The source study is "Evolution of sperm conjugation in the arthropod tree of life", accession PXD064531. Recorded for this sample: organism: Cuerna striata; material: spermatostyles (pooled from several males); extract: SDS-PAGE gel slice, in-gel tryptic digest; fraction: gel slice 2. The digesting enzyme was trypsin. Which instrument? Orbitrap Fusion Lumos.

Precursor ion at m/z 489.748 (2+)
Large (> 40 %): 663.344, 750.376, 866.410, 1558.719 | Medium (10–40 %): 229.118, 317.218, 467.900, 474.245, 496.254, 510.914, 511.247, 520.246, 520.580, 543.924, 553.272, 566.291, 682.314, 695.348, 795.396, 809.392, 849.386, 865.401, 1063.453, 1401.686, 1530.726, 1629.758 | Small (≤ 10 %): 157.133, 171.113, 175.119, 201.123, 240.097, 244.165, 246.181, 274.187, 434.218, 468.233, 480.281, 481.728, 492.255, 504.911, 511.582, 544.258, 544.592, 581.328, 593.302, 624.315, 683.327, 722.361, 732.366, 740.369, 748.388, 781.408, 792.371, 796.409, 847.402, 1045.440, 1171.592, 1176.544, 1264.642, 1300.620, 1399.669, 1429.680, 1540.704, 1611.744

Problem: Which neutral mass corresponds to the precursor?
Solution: From (m/z − 1.00728) × 2 we get 977.481 Da.

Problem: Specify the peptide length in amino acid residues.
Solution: It has 8 residues.

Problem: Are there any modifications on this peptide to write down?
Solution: The answer is no.

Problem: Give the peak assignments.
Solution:
175.119 y1
274.187 y2
566.291 y4
663.344 y5
750.376 y6
865.401 y7
229.118 b2
732.366 y6-H2O
847.402 y7-H2O
201.123 a2

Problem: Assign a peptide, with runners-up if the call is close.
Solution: LDSPYEVR
P(correct): 99%

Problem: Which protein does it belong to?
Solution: Uncharacterized protein (g.18026, A0A1B6G9S0, Cuerna arida), residues 495 to 502.